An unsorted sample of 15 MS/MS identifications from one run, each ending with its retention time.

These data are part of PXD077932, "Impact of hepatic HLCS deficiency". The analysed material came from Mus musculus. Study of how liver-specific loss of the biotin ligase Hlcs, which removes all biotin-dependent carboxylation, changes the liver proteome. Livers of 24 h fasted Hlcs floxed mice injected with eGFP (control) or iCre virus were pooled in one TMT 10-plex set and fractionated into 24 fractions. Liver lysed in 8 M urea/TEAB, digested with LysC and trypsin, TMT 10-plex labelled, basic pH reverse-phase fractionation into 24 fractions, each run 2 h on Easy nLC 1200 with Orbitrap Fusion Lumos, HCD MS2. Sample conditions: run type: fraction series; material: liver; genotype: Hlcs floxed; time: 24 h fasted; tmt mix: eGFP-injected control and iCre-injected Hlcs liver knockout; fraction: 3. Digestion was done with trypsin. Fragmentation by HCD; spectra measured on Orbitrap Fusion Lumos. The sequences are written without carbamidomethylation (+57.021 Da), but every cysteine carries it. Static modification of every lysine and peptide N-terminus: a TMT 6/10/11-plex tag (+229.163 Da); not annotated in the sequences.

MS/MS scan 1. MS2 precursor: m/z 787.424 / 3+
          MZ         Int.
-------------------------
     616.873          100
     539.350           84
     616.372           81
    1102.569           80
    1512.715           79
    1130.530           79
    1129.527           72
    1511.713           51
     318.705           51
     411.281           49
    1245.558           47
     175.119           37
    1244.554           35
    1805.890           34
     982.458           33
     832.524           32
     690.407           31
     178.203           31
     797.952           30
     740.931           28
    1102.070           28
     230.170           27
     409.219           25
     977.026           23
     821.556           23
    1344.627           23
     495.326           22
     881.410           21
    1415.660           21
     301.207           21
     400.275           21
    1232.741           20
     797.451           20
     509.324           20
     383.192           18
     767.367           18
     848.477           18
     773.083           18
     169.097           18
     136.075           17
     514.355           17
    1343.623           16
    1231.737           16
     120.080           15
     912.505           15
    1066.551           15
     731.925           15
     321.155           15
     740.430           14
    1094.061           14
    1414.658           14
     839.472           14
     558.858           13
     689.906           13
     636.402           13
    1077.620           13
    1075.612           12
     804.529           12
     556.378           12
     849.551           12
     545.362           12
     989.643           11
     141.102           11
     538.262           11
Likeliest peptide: AVRPPVPAVDFTNTQEAYR
Probability correct: 99%
Ions assigned: 175.119: y1 +R; 409.219: y3 +AY; 538.262: y4 +E; 767.367: y6 +TQ; 881.410: y7 +N; 982.458: y8 +T; 1129.527: y9 +F; 1244.554: y10 +D; 1343.623: y11 +V; 1414.658: y12 +A; 1511.713: y13 +P; 301.207: b1 +A; 400.275: b2 +V; 556.378: b3 +R; 849.551: b6 +PPV; 509.324: b8^2+ +PA; 558.858: b9^2+ +V; 1231.737: b10 +D; 616.372: b10^2+; 689.906: b11^2+ +F; 740.430: b12^2+ +T; 797.451: b13^2+ +N; 321.155: y2-NH3; 539.350: b3-NH3; 636.402: b4-NH3; 318.705: b4-NH3^2+; 832.524: b6-NH3; 821.556: a6; 141.102: int(PA-CO); 169.097: int(PA); 383.192: int(PAVD); 120.080: imm. F; 136.075: imm. Y; 230.170: whole tag; 616.873: b10^2+ M+1; 797.952: b13^2+ M+1; 1130.530: y9 M+1; 1232.741: b10 M+1; 1245.558: y10 M+1; 1344.627: y11 M+1; 1415.660: y12 M+1; 1512.715: y13 M+1
Retention time: 56.3 min

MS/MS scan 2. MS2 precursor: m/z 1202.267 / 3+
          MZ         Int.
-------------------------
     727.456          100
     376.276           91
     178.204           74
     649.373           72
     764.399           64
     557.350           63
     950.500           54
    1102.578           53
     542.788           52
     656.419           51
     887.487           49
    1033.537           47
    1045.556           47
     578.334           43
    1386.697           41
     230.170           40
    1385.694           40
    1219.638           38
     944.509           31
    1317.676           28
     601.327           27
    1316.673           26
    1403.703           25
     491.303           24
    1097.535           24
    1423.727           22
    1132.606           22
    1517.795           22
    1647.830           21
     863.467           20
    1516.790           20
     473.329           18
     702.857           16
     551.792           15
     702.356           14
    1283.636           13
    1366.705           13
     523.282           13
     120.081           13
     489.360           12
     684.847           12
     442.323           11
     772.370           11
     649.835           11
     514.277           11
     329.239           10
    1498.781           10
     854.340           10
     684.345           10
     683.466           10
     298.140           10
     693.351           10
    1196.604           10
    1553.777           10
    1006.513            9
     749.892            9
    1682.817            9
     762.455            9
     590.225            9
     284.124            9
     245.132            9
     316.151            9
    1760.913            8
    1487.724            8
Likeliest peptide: VLDVACGTGVDSIMLVEEGFSVM(+15.99)SVDASDK
Probability correct: 99%
Ions assigned: 376.276: y1 +K; 491.303: y2 +D; 578.334: y3 +S; 649.373: y4 +A; 764.399: y5 +D; 863.467: y6 +V; 950.500: y7 +S; 1097.535: y8 +M(+15.99); 1196.604: y9 +V; 1283.636: y10 +S; 1487.724: y12 +GF; 329.239: b1 +V; 442.323: b2 +L; 557.350: b3 +D; 656.419: b4 +V; 727.456: b5 +A; 887.487: b6 +C; 944.509: b7 +G; 1045.556: b8 +T; 1102.578: b9 +G; 1316.673: b11 +VD; 1403.703: b12 +S; 1516.790: b13 +I; 1647.830: b14 +M; 1760.913: b15 +L; 1033.537: y8-CH4SO; 1132.606: y9-CH4SO; 1219.638: y10-CH4SO; 1366.705: y11-CH4SO; 1423.727: y12-CH4SO; 1385.694: b12-H2O; 1498.781: b13-H2O; 245.132: int(IM); 298.140: int(DSI-H2O); 316.151: int(DSI); 120.081: imm. F; 230.170: whole tag; 1317.676: b11 M+1; 1386.697: b12-H2O M+1; 1517.795: b13 M+1
Retention time: 79.1 min

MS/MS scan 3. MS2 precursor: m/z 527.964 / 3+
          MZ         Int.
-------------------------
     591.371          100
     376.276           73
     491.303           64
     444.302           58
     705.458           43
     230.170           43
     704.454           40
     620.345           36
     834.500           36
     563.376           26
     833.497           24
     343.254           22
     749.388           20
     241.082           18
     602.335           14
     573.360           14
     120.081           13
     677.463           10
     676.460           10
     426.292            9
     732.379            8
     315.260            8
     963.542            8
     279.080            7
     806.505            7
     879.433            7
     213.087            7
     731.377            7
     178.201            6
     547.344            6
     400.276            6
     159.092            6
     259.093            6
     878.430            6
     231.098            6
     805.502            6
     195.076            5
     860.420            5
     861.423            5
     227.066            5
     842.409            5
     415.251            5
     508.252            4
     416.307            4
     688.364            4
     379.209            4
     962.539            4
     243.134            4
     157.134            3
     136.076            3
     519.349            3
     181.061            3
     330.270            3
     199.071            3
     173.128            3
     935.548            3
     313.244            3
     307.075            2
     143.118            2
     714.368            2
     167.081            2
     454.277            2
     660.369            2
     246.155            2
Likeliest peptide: LTFLEEEDK
Probability correct: 99%
Ions assigned: 376.276: y1 +K; 491.303: y2 +D; 246.155: y2^2+; 620.345: y3 +E; 749.388: y4 +E; 878.430: y5 +E; 343.254: b1 +L; 444.302: b2 +T; 591.371: b3 +F; 704.454: b4 +L; 833.497: b5 +E; 962.539: b6 +E; 602.335: y3-H2O; 731.377: y4-H2O; 860.420: y5-H2O; 426.292: b2-H2O; 573.360: b3-H2O; 315.260: a1; 416.307: a2; 563.376: a3; 676.460: a4; 805.502: a5; 231.098: int(EE-CO); 241.082: int(EE-H2O); 243.134: int(LE); 259.093: int(EE); 120.081: imm. F; 230.170: whole tag; 861.423: y5-H2O M+1
Retention time: 63.0 min

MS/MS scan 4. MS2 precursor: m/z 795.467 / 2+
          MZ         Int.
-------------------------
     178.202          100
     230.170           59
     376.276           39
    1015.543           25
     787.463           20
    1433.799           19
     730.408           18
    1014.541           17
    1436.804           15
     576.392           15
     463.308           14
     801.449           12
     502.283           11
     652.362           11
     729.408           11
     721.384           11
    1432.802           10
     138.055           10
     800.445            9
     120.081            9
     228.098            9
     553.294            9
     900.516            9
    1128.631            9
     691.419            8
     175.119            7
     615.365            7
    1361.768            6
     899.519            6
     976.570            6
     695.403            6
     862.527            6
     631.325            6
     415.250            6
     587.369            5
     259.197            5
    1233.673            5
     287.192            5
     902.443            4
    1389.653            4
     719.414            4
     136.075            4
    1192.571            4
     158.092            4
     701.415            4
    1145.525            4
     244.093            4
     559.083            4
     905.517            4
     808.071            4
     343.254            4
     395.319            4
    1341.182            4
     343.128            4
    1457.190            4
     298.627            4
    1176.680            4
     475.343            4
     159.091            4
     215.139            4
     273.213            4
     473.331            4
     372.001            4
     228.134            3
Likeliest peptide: GQSLNAVDISK
Probability correct: 99%
Ions assigned: 376.276: y1 +K; 463.308: y2 +S; 576.392: y3 +I; 691.419: y4 +D; 287.192: b1 +G; 415.250: b2 +Q; 502.283: b3 +S; 615.365: b4 +L; 729.408: b5 +N; 800.445: b6 +A; 899.519: b7 +V; 1014.541: b8 +D; 259.197: a1; 587.369: a4; 701.415: a5; 230.170: whole tag
Retention time: 50.0 min

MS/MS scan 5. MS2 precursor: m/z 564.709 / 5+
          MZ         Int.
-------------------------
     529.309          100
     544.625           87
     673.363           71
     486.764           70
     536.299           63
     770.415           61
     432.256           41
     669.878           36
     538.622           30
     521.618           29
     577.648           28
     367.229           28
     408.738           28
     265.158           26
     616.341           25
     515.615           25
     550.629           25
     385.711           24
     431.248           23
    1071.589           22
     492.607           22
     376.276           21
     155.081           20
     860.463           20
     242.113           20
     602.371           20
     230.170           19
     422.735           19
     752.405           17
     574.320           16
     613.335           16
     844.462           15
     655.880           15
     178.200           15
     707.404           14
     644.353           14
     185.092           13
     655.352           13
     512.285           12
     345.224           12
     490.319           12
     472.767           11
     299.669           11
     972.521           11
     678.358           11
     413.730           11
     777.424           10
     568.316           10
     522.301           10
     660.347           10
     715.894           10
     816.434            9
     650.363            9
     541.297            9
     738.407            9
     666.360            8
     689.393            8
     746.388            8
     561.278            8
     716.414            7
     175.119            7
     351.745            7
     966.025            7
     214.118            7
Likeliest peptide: HPVGSHQVPGLHSSVVTTPGSPSLGR
Probability correct: 95%
Ions assigned: 175.119: y1 +R; 345.224: y3 +LG; 432.256: y4 +S; 529.309: y5 +P; 265.158: y5^2+; 616.341: y6 +S; 673.363: y7 +G; 770.415: y8 +P; 385.711: y8^2+; 367.229: b1 +H; 707.404: b5; 844.462: b6 +H; 422.735: b6^2+; 972.521: b7 +Q; 486.764: b7^2+; 1071.589: b8 +V; 536.299: b8^2+; 613.335: b10^2+ +PG; 669.878: b11^2+ +L; 738.407: b12^2+ +H; 492.607: b12^3+; 521.618: b13^3+ +S; 550.629: b14^3+ +S; 650.363: b17^3+ +VVT; 512.285: y5-NH3; 299.669: y6-H2O^2+; 655.352: y7-H2O; 752.405: y8-H2O; 689.393: b5-H2O; 413.730: b6-H2O^2+; 816.434: b14-H2O^2+; 966.025: b17-H2O^2+; 155.081: int(PG); 185.092: int(SP); 242.113: int(PGS); 230.170: whole tag
Retention time: 39.3 min

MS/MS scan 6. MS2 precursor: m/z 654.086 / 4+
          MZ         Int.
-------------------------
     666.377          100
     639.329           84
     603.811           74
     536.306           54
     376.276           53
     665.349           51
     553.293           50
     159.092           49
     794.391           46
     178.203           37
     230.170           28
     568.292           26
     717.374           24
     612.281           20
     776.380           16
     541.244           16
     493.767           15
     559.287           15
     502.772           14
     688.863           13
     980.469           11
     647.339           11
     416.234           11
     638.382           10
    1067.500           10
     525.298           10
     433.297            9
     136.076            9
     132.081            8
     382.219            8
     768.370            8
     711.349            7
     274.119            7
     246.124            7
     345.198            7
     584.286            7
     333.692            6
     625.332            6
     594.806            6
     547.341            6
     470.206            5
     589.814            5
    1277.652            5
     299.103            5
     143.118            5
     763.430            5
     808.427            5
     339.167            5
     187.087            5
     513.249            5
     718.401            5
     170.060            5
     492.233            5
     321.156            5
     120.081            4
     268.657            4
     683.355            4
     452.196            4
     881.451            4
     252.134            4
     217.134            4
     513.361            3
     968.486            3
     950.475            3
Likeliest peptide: DAHLPPGSMAAVGLSWEECK
Probability correct: 99%
Ions assigned: 376.276: y1 +K; 536.306: y2 +C; 268.657: y2^2+; 665.349: y3 +E; 794.391: y4 +E; 980.469: y5 +W; 1067.500: y6 +S; 345.198: b1 +D; 416.234: b2 +A; 553.293: b3 +H; 666.377: b4 +L; 333.692: b4^2+; 763.430: b5 +P; 382.219: b5^2+; 502.772: b8^2+ +PGS; 568.292: b9^2+ +M; 603.811: b10^2+ +A; 1277.652: b11 +A; 639.329: b11^2+; 688.863: b12^2+ +V; 717.374: b13^2+ +G; 647.339: y3-H2O; 776.380: y4-H2O; 493.767: b8-H2O^2+; 559.287: b9-H2O^2+; 594.806: b10-H2O^2+; 808.427: b15-H2O^2+; 525.298: a3; 638.382: a4; 246.124: int(SW-CO); 252.134: int(PPG); 274.119: int(SW); 339.167: int(PPGS); 470.206: int(PPGSM); 541.244: int(PPGSMA); 159.092: imm. W; 230.170: whole tag
Retention time: 62.7 min

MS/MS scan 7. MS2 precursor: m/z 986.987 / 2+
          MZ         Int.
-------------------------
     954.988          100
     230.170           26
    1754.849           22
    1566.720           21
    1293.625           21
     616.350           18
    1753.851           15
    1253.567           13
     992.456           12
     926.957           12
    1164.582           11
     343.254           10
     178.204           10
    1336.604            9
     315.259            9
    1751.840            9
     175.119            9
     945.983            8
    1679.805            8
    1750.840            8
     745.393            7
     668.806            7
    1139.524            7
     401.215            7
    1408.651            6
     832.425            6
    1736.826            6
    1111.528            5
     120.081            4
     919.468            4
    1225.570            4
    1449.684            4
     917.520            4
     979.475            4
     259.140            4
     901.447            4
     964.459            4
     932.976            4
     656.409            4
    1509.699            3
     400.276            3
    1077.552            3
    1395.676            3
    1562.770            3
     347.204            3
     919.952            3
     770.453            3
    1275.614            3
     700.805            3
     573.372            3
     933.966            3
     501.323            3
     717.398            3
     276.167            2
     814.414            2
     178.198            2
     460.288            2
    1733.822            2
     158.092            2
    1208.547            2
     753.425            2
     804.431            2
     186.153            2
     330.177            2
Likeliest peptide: LGTDESCFNM(+15.99)ILATR
Probability correct: 99%
Ions assigned: 175.119: y1 +R; 276.167: y2 +T; 347.204: y3 +A; 460.288: y4 +L; 573.372: y5 +I; 343.254: b1 +L; 400.276: b2 +G; 501.323: b3 +T; 616.350: b4 +D; 745.393: b5 +E; 832.425: b6 +S; 992.456: b7 +C; 1139.524: b8 +F; 1253.567: b9 +N; 158.092: y1-NH3; 259.140: y2-NH3; 330.177: y3-NH3; 656.409: y6-CH4SO; 770.453: y7-CH4SO; 917.520: y8-CH4SO; 1077.552: y9-CH4SO; 1164.582: y10-CH4SO; 1293.625: y11-CH4SO; 1408.651: y12-CH4SO; 1509.699: y13-CH4SO; 1566.720: y14-CH4SO; 814.414: b6-H2O; 1336.604: b10-CH4SO; 1449.684: b11-CH4SO; 1562.770: b12-CH4SO; 1679.805: b13-H2O; 315.259: a1; 717.398: a5; 804.431: a6; 964.459: a7; 1111.528: a8; 1225.570: a9; 954.988: precursor-CH4SO^2+; 120.081: imm. F; 230.170: whole tag
Retention time: 63.7 min

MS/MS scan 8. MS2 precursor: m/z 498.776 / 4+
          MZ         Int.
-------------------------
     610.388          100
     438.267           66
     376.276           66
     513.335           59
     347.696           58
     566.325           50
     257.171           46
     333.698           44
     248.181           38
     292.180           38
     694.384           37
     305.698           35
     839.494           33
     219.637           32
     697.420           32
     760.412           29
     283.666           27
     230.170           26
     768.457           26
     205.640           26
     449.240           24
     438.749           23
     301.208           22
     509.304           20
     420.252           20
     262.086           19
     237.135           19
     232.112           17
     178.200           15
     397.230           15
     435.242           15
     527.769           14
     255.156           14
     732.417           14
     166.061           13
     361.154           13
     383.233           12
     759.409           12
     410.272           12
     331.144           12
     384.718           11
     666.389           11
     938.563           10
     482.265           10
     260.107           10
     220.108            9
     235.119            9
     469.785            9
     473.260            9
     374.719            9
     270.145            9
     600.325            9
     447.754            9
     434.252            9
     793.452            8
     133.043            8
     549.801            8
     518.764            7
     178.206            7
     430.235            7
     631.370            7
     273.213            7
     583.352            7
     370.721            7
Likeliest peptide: AHAGQVTCVAASPHK
Probability correct: 99%
Ions assigned: 376.276: y1 +K; 513.335: y2 +H; 257.171: y2^2+; 610.388: y3 +P; 305.698: y3^2+; 697.420: y4 +S; 768.457: y5 +A; 839.494: y6 +A; 420.252: y6^2+; 938.563: y7 +V; 469.785: y7^2+; 549.801: y8^2+ +C; 600.325: y9^2+ +T; 301.208: b1 +A; 438.267: b2 +H; 219.637: b2^2+; 509.304: b3 +A; 255.156: b3^2+; 566.325: b4 +G; 283.666: b4^2+; 694.384: b5 +Q; 347.696: b5^2+; 793.452: b6 +V; 397.230: b6^2+; 447.754: b7^2+ +T; 527.769: b8^2+ +C; 438.749: b7-H2O^2+; 518.764: b8-H2O^2+; 273.213: a1; 410.272: a2; 666.389: a5; 232.112: int(CV-CO); 235.119: int(PH); 260.107: int(CV); 262.086: int(TC); 331.144: int(CVA); 361.154: int(VTC); 133.043: imm. C(cam); 230.170: whole tag
Retention time: 25.7 min

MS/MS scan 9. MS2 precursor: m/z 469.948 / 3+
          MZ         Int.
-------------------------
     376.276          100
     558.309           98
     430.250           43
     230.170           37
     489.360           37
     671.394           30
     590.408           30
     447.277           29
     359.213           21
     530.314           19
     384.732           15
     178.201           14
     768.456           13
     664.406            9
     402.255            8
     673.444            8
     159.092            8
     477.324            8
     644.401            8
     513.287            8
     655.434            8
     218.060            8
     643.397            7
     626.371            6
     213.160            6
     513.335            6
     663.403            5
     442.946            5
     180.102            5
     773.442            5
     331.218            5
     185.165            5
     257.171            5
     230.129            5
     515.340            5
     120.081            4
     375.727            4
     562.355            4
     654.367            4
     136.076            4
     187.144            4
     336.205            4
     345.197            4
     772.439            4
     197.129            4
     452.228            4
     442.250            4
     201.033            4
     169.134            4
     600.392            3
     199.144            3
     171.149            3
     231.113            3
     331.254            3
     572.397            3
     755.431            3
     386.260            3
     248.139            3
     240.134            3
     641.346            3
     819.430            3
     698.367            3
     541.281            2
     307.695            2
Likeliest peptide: EAQLM(+15.99)TLK
Probability correct: 99%
Ions assigned: 376.276: y1 +K; 489.360: y2 +L; 590.408: y3 +T; 359.213: b1 +E; 430.250: b2 +A; 558.309: b3 +Q; 671.394: b4 +L; 572.397: y3-H2O; 673.444: y4-CH4SO; 541.281: b3-NH3; 654.367: b4-NH3; 331.218: a1; 402.255: a2; 530.314: a3; 643.397: a4; 230.170: whole tag
Retention time: 46.0 min

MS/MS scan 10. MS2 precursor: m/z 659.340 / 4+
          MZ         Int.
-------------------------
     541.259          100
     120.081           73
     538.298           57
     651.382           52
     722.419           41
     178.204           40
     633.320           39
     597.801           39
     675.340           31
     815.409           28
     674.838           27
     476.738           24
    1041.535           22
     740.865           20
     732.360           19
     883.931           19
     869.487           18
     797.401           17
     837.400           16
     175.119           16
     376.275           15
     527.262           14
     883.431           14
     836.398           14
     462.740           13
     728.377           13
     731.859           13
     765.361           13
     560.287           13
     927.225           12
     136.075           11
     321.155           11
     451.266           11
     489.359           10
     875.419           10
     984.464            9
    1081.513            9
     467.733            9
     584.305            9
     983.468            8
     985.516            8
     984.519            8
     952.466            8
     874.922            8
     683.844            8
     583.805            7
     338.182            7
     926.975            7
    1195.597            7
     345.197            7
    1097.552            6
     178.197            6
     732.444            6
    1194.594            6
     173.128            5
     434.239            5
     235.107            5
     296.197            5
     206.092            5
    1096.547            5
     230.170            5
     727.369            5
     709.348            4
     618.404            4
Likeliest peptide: DQSPASHEIATNLGDFAISLYR
Probability correct: 99%
Ions assigned: 175.119: y1 +R; 338.182: y2 +Y; 451.266: y3 +L; 538.298: y4 +S; 651.382: y5 +I; 722.419: y6 +A; 869.487: y7 +F; 984.519: y8 +D; 1041.535: y9 +G; 345.197: b1 +D; 560.287: b3 +QS; 728.377: b5 +PA; 815.409: b6 +S; 952.466: b7 +H; 476.738: b7^2+; 1081.513: b8 +E; 541.259: b8^2+; 1194.594: b9 +I; 597.801: b9^2+; 633.320: b10^2+ +A; 683.844: b11^2+ +T; 740.865: b12^2+ +N; 797.401: b13^2+ +L; 883.431: b15^2+ +GD; 321.155: y2-NH3; 434.239: y3-NH3; 467.733: b7-H2O^2+; 674.838: b11-H2O^2+; 731.859: b12-H2O^2+; 874.922: b15-NH3^2+; 120.081: imm. F; 136.075: imm. Y; 230.170: whole tag; 675.340: b11-H2O^2+ M+1; 732.360: b12-H2O^2+ M+1; 875.419: b15-NH3^2+ M+1; 883.931: b15^2+ M+1; 985.516: y8 M+1; 1195.597: b9 M+1
Retention time: 69.4 min

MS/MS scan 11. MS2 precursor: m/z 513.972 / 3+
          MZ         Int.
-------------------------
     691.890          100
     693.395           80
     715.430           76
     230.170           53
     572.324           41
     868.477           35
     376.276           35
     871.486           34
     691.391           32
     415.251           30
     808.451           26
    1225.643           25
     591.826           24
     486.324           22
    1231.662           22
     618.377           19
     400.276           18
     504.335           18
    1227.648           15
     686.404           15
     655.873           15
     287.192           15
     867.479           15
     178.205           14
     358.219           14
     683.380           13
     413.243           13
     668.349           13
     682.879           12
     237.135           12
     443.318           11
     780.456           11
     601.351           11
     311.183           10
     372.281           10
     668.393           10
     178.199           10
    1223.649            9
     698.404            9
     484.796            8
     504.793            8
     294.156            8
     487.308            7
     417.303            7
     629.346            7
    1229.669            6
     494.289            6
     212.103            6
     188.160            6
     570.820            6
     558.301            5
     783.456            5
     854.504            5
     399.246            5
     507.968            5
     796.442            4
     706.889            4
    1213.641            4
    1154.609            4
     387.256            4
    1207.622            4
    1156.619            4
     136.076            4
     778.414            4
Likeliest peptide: GLDGPRPNQK
Probability correct: 99%
Ions assigned: 376.276: y1 +K; 504.335: y2 +Q; 618.377: y3 +N; 715.430: y4 +P; 358.219: y4^2+; 484.796: y6^2+ +PR; 570.820: y8^2+ +DG; 287.192: b1 +G; 400.276: b2 +L; 572.324: b4 +DG; 413.243: b6^2+ +PR; 486.324: y2-H2O; 601.351: y3-NH3; 698.404: y4-NH3; 854.504: y5-NH3; 504.793: y7-NH3^2+; 808.451: b6-NH3; 372.281: a2; 487.308: a3; 507.968: precursor-H2O^3+; 311.183: int(GPR); 230.170: whole tag
Retention time: 27.2 min

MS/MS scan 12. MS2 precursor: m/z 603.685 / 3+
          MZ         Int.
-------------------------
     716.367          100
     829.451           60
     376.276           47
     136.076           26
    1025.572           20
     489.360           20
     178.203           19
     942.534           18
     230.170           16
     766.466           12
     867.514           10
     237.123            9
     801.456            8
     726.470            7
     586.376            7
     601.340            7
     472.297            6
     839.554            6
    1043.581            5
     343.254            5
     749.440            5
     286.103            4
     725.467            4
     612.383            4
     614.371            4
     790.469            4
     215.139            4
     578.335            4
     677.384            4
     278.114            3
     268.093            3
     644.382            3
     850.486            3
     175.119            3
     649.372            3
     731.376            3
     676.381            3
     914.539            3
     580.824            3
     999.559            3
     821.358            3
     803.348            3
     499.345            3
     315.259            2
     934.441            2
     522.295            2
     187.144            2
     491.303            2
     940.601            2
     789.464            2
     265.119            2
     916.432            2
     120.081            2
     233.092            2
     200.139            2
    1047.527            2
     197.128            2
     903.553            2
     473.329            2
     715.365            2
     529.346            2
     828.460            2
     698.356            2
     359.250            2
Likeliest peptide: IEEDLLTYNIK
Probability correct: 99%
Ions assigned: 376.276: y1 +K; 489.360: y2 +I; 766.466: y4 +YN; 867.514: y5 +T; 343.254: b1 +I; 472.297: b2 +E; 601.340: b3 +E; 716.367: b4 +D; 829.451: b5 +L; 942.534: b6 +L; 1043.581: b7 +T; 359.250: y1-NH3; 586.376: y3-NH3; 749.440: y4-NH3; 850.486: y5-NH3; 698.356: b4-H2O; 1025.572: b7-H2O; 315.259: a1; 801.456: a5; 914.539: a6; 187.144: int(LT-CO); 197.128: int(LT-H2O); 215.139: int(LT); 237.123: int(TY-CO); 265.119: int(TY); 278.114: int(YN); 136.076: imm. Y; 230.170: whole tag
Retention time: 67.2 min

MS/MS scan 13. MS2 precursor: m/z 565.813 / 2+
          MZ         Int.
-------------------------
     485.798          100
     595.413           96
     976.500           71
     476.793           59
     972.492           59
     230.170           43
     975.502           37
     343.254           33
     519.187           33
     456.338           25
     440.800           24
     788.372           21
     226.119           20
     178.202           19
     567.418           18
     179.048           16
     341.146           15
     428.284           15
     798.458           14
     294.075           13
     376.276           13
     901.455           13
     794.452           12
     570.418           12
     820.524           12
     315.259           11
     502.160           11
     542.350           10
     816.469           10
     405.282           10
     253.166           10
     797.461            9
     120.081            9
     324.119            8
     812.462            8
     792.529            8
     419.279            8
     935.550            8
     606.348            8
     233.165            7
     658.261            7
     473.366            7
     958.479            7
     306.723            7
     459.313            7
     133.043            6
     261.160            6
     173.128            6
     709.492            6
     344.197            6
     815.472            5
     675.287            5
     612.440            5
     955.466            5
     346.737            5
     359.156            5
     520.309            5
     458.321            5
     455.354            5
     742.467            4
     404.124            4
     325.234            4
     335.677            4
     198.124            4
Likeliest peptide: LLRPQDC
Probability correct: 99%
Ions assigned: 179.048: y1 +C; 294.075: y2 +D; 519.187: y4 +PQ; 675.287: y5 +R; 788.372: y6 +L; 343.254: b1 +L; 456.338: b2 +L; 612.440: b3 +R; 709.492: b4 +P; 419.279: b5^2+ +Q; 476.793: b6^2+ +D; 404.124: y3-H2O; 502.160: y4-NH3; 658.261: y5-NH3; 595.413: b3-NH3; 346.737: b4-NH3^2+; 820.524: b5-NH3; 935.550: b6-NH3; 315.259: a1; 341.146: int(PQD); 133.043: imm. C(cam); 230.170: whole tag
Retention time: 37.5 min

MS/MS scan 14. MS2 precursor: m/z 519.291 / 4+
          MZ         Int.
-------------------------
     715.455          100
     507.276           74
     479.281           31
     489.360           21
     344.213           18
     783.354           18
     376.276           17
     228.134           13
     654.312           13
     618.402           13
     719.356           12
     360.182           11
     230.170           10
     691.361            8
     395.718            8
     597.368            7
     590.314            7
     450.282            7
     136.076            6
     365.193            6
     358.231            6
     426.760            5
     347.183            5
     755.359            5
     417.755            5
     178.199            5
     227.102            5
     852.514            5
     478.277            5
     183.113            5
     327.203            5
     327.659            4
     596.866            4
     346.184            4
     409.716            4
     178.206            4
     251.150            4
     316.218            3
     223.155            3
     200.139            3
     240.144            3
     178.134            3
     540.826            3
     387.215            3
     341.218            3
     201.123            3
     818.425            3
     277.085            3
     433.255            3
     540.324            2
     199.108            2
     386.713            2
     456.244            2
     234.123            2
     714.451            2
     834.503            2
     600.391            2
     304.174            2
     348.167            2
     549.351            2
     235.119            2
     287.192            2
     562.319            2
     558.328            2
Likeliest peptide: GGYM(+15.99)EVINLHPEIK
Probability correct: 99%
Ions assigned: 376.276: y1 +K; 489.360: y2 +I; 618.402: y3 +E; 715.455: y4 +P; 358.231: y4^2+; 852.514: y5 +H; 426.760: y5^2+; 540.324: y7^2+ +NL; 596.866: y8^2+ +I; 287.192: b1 +G; 344.213: b2 +G; 507.276: b3 +Y; 654.312: b4 +M(+15.99); 783.354: b5 +E; 600.391: y3-H2O; 834.503: y5-H2O; 417.755: y5-H2O^2+; 590.314: b4-CH4SO; 719.356: b5-CH4SO; 818.425: b6-CH4SO; 316.218: a2; 479.281: a3; 755.359: a5; 199.108: int(PE-CO); 200.139: int(IN-CO); 223.155: int(LH-CO); 227.102: int(PE); 228.134: int(IN); 235.119: int(HP); 251.150: int(LH); 277.085: int(M(+15.99)E); 327.203: int(VIN); 341.218: int(INL); 365.193: int(NLH); 456.244: int(EVIN); 478.277: int(INLH); 136.076: imm. Y; 230.170: whole tag; 540.826: y7^2+ M+1
Retention time: 57.4 min

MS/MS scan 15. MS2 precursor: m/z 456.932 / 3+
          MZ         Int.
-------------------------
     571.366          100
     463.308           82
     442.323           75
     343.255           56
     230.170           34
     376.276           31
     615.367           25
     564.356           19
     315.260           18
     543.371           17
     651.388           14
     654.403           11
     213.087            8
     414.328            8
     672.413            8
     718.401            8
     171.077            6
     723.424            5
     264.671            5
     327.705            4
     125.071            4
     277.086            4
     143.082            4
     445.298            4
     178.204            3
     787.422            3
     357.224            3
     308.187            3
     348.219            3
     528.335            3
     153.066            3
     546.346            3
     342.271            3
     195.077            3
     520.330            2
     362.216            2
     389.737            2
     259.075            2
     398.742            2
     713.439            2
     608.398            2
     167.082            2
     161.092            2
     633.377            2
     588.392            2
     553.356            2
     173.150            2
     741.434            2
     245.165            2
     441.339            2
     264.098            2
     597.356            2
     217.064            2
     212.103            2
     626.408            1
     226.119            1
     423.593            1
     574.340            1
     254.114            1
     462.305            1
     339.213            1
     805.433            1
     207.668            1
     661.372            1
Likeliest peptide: IVEM(+15.99)STSK
Probability correct: 99%
Ions assigned: 376.276: y1 +K; 463.308: y2 +S; 564.356: y3 +T; 651.388: y4 +S; 343.255: b1 +I; 442.323: b2 +V; 571.366: b3 +E; 718.401: b4 +M(+15.99); 805.433: b5 +S; 445.298: y2-H2O; 546.346: y3-H2O; 633.377: y4-H2O; 553.356: b3-H2O; 654.403: b4-CH4SO; 741.434: b5-CH4SO; 787.422: b5-H2O; 315.260: a1; 414.328: a2; 543.371: a3; 259.075: int(EM(+15.99)-H2O); 277.086: int(EM(+15.99)); 230.170: whole tag
Retention time: 33.6 min